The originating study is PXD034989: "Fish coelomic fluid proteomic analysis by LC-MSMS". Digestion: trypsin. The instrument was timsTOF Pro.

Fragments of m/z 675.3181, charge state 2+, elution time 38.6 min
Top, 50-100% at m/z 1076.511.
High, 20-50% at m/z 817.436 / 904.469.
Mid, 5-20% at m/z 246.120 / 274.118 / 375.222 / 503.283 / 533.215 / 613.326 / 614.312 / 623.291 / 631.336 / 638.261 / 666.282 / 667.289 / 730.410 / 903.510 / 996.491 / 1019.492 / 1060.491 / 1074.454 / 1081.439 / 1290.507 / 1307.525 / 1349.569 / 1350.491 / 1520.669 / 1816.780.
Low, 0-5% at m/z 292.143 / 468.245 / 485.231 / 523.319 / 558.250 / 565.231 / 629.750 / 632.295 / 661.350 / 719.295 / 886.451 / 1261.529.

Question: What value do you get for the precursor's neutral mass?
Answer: From (m/z − 1.00728) × 2 we get 1348.622 Da.

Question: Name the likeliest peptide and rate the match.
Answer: SWGDSSVQQDLK
Confidence: 0.99

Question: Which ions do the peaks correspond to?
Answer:
246.120	a2
274.118	b2
375.222	y3
485.231	int. QQDL
503.283	y4
613.326	y5-H2O
614.312	y5-NH3
623.291	y11-NH3(2+)
631.336	y5
719.295	b7
730.410	y6
817.436	y7
886.451	y8-H2O
904.469	y8
1019.492	y9
1076.511	y10